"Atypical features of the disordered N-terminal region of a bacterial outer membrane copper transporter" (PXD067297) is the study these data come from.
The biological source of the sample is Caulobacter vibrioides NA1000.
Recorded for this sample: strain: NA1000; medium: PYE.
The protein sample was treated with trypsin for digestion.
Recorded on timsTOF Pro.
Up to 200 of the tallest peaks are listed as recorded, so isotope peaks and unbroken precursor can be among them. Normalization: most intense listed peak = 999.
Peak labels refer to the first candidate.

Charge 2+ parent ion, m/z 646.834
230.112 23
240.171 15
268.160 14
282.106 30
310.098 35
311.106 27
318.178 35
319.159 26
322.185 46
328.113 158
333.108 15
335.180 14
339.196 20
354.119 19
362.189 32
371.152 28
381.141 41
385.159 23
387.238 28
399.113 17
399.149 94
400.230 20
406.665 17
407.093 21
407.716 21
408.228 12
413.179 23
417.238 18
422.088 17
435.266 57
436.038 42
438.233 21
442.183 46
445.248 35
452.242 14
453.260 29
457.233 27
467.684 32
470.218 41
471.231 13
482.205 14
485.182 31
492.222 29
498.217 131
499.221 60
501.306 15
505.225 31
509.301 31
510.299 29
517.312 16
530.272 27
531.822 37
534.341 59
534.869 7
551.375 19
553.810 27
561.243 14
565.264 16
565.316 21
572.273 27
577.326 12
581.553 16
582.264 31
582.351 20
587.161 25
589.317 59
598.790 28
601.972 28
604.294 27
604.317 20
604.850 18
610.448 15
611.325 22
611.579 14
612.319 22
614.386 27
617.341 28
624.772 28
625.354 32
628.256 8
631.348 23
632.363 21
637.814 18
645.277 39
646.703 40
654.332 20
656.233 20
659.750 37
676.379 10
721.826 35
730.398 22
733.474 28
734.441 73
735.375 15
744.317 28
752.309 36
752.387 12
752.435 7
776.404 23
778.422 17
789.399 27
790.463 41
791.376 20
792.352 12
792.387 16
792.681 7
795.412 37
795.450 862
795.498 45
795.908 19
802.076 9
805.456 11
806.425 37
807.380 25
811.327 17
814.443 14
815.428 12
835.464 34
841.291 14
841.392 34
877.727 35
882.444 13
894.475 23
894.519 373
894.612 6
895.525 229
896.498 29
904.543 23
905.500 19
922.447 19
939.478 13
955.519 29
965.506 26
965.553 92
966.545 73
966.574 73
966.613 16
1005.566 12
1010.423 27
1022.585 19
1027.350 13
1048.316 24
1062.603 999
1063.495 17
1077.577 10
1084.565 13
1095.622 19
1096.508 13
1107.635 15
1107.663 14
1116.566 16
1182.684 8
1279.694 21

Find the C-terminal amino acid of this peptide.
R = arginine.

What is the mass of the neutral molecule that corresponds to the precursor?
Computed: 1291.653 Da. Method: (m/z − 1.00728) × 2.

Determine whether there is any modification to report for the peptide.
No, there is none to report.

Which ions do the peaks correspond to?
y2 322.185
y3 435.266
y4 534.341
y6 795.450
y7 894.519
y8 965.553
y9 1062.603
y10++ 589.317
b3 328.113
b4 399.149
b5 498.217
y4-NH3 517.312
y5-NH3 631.348
y6-NH3 778.422
b3-H2O 310.098
b4-H2O 381.141
a4 371.152
internal-AVF 318.178
b5 iso1 499.221
y7 iso1 895.525

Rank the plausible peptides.
1. DDPAVFNVLFR (99%)

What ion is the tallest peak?
The peak at m/z 1062.603 is y9: the last 9 residues (PAVFNVLFR), charge 1+.

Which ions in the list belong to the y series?
y2, y3, y4, y6, y7, y8, y9 and y10.

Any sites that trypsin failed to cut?
It has none.

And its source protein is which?
Bacterial ceramide synthase (bcerS, A0A0H3C8X0), residues 105 to 115.